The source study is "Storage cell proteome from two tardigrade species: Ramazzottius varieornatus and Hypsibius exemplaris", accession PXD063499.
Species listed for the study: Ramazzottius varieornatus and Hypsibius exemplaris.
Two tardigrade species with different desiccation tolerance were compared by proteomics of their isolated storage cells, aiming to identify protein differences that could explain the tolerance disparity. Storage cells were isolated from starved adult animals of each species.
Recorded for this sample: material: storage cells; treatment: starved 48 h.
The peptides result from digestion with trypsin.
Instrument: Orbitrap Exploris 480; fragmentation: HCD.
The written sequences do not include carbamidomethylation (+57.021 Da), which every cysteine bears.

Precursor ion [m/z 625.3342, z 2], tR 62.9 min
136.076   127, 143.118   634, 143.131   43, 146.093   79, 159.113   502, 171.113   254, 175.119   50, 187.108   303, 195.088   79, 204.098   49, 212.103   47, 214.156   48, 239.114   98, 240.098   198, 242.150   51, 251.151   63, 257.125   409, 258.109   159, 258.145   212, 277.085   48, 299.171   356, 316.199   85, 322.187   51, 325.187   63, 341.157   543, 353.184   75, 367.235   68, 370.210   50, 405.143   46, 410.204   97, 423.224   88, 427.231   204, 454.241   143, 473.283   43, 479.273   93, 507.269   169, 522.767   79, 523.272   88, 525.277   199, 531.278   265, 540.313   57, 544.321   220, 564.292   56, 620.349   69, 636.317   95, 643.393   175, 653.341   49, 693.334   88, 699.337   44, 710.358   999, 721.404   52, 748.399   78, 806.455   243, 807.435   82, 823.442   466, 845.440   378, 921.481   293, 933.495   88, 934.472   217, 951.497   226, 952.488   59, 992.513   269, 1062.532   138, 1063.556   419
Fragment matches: 204.098 -> y2; 341.157 -> y3; 454.241 -> y4; 525.277 -> y5; 653.341 -> y6; 710.358 -> y7; 823.442 -> y8; 951.497 -> y9; 171.113 -> b2; 299.171 -> b3; 427.231 -> b4; 540.313 -> b5; 636.317 -> y6-NH3; 693.334 -> y7-NH3; 934.472 -> y9-NH3; 1062.532 -> y10-NH3; 410.204 -> b4-NH3; 143.118 -> a2; 195.088 -> int HG; 214.156 -> int IQ-CO; 242.150 -> int IQ; 251.151 -> int LH; 257.125 -> int QQ; 322.187 -> int ALH; 370.210 -> int IQQ
Peptide: GIQQIGQALHGQ, confident
Chemical formula: C53H88N18O17
Mass error: -2.9 ppm
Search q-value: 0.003
Species: Ramazzottius varieornatus
Neutral mass: 1248.654 Da
Specificity: one end was not made by the enzyme
Residues whose order the peaks leave open: G1-I2, G11-Q12